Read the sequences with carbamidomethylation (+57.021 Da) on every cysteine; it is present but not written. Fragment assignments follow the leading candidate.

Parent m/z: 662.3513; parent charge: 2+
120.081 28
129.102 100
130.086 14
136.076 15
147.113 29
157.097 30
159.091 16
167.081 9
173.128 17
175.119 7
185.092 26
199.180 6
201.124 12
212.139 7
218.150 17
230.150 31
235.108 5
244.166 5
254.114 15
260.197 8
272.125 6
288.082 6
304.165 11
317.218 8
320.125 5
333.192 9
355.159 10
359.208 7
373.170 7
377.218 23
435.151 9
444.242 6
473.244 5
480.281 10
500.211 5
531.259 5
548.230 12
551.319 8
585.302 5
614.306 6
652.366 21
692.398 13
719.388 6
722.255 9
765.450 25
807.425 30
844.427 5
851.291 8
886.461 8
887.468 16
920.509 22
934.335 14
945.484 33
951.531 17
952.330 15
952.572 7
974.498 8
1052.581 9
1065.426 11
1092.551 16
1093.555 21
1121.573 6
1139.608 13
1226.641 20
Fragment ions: 147.11 = y1; 218.15 = y2; 317.22 = y3; 480.28 = y4; 551.32 = y5; 652.37 = y6; 765.45 = y7; 951.53 = y8; 1052.58 = y9; 1139.61 = y10; 1226.64 = y11; 185.09 = b2; 272.13 = b3; 373.17 = b4; 844.43 = b8; 129.10 = y1-18; 130.09 = y1-17; 201.12 = y2-17; 167.08 = b2-18; 254.11 = b3-18; 355.16 = b4-18; 157.10 = a2; 136.08 = imm Y; 159.09 = imm W
Best match: PSSTWLTAYVAK
ID confidence: 99%
Modified residues: none | Chemical formula: C62H94N14O18 | Calculated monoisotopic mass: 1322.6871 Da | Precursor mass error: +0.8 ppm | Intensity explained: 48% | Backbone bonds with an ion: 11 of 11 | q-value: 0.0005 | Measured neutral mass: 1322.688 Da | Residues the ladder does not order: none

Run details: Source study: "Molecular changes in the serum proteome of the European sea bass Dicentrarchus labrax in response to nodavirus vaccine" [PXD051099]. The specimen is from Dicentrarchus labrax. Sample details: material: blood serum. Protease for the digest: trypsin. What were the spectra measured on? Orbitrap Exploris 480.